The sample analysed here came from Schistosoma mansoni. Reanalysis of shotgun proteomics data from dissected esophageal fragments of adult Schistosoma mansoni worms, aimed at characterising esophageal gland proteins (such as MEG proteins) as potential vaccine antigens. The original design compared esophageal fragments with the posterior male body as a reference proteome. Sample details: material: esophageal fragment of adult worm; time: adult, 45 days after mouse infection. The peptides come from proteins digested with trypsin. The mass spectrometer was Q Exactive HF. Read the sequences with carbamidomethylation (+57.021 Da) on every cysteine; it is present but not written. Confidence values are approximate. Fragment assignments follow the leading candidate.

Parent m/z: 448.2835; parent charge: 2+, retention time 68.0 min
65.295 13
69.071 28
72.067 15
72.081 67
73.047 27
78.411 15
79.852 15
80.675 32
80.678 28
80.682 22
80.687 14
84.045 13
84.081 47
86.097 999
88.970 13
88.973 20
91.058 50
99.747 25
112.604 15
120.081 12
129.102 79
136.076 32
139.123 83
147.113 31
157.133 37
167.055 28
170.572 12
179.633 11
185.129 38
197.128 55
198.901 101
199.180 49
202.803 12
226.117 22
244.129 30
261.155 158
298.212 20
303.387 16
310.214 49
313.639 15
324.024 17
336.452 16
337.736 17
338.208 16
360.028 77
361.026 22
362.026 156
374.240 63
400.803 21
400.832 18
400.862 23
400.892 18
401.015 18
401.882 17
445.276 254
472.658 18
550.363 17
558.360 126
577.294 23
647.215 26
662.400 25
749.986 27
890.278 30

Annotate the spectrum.
y1 +K 147.113, y2 +N 261.155, y3 +I 374.240, y4 +A 445.276, y5 +I 558.360, b3 +[-17.0265]-QLI 338.208, y1-H2O 129.102, y2-NH3 244.129, a1 84.045, a2 197.128, a3 310.214, int(IA-CO) 157.133, int(IA) 185.129, int(IIA) 298.212, imm. K-NH3 84.081, imm. L/I 86.097

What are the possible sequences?
[-17.0265]-QLIIAINK
Match probability: 99%

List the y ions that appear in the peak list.
y1, y2, y3, y4 and y5.

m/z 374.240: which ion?
The m/z 374.240 peak is y3, meaning the last 3 residues (INK), charge 1+.